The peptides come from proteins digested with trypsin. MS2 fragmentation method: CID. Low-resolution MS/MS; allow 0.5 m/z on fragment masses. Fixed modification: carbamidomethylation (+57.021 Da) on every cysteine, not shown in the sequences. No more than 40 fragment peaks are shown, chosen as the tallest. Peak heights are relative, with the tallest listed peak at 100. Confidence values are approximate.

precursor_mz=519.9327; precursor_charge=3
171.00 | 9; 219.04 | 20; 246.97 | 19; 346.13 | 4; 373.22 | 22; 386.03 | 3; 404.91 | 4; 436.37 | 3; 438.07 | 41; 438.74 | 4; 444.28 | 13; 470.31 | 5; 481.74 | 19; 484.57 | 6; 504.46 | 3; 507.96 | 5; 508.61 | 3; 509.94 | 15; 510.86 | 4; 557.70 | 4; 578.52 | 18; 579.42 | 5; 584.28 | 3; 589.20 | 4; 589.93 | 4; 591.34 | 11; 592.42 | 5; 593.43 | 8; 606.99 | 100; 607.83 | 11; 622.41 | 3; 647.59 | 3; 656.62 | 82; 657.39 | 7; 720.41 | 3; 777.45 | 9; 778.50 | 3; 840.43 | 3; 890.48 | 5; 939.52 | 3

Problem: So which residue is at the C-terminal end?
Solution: Arginine, symbol R.

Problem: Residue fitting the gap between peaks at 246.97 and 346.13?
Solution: Here the gap is 99.16, a match for valine (V) with its residue mass of 99.07.

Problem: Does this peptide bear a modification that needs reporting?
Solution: The answer is no.

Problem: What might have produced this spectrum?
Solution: DMVGHKLGEFAPTR
Certainty: 0.99

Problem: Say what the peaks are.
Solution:
373.22 y3 +PTR
444.28 y4 +A
591.34 y5 +F
720.41 y6 +E
777.45 y7 +G
890.48 y8 +L
509.94 y9²⁺ +K
578.52 y10²⁺ +H
606.99 y11²⁺ +G
656.62 y12²⁺ +V
438.07 y12³⁺
481.74 y13³⁺ +M
246.97 b2 +DM
346.13 b3 +V
557.70 b10²⁺
593.43 b11²⁺ +A
584.28 b11-H2O²⁺
219.04 a2
592.42 y5+i
778.50 y7+i